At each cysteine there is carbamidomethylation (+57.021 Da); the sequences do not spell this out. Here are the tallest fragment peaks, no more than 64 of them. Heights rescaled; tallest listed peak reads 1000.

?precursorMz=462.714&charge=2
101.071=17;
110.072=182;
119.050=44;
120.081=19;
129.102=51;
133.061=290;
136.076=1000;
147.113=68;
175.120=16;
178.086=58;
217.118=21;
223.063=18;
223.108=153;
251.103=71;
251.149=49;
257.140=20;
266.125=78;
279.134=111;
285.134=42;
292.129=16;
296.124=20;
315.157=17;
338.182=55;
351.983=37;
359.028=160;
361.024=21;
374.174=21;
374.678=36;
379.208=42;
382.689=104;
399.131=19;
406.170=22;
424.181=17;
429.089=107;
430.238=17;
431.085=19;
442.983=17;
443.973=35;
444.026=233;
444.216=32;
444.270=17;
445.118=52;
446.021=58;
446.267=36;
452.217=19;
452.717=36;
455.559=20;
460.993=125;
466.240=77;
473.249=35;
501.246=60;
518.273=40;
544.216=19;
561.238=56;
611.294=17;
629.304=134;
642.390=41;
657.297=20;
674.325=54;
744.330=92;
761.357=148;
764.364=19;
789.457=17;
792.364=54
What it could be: {"YSLHQYN": 0.99}
Formula: C42H57N11O13
Theoretical neutral mass: 923.4137 Da
Cleavages seen: 6 of 6
Source protein: Methylcrotonoyl-CoA carboxylase subunit alpha, mitochondrial (Mccc1, Q5I0C3)
Specificity: one end was not made by the enzyme
Fragment assignments:
101.071=17 [imm. Q];
110.072=182 [imm. H];
119.050=44 [?];
120.081=19 [?];
129.102=51 [?];
133.061=290 [y1];
136.076=1000 [imm. Y];
147.113=68 [?];
175.120=16 [?];
178.086=58 [?];
217.118=21 [?];
223.063=18 [?];
223.108=153 [a2];
251.103=71 [b2];
251.149=49 [LH internal];
257.140=20 [?];
266.125=78 [HQ internal];
279.134=111 [?];
285.134=42 [?];
292.129=16 [QY internal];
296.124=20 [y2];
315.157=17 [b5²⁺];
338.182=55 [SLH internal];
351.983=37 [?];
359.028=160 [?];
361.024=21 [?];
374.174=21 [?];
374.678=36 [?];
379.208=42 [LHQ internal];
382.689=104 [?];
399.131=19 [?];
406.170=22 [y3-H2O];
424.181=17 [y3];
429.089=107 [?];
430.238=17 [?];
431.085=19 [?];
442.983=17 [?];
443.973=35 [?];
444.026=233 [?];
444.216=32 [?];
444.270=17 [?];
445.118=52 [?];
446.021=58 [?];
446.267=36 [?];
452.217=19 [?];
452.717=36 [?];
455.559=20 [?];
460.993=125 [?];
466.240=77 [SLHQ internal];
473.249=35 [a4];
501.246=60 [b4];
518.273=40 [?];
544.216=19 [y4-NH3];
561.238=56 [y4];
611.294=17 [b5-H2O];
629.304=134 [b5];
642.390=41 [?];
657.297=20 [y5-NH3];
674.325=54 [y5];
744.330=92 [y6-NH3];
761.357=148 [y6];
764.364=19 [?];
789.457=17 [?];
792.364=54 [b6]

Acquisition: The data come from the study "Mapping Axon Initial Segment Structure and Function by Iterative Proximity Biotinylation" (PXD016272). The sample analysed here came from Rattus norvegicus. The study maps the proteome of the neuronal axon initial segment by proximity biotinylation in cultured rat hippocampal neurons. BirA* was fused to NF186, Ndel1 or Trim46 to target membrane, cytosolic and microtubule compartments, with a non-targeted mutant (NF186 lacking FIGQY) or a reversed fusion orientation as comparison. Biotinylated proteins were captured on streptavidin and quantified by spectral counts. Conditions of this sample: strain: Sprague-Dawley; material: primary hippocampal neurons; extract: streptavidin pull-down of biotinylated proteins. Digestion enzyme: trypsin. Fragmented by HCD.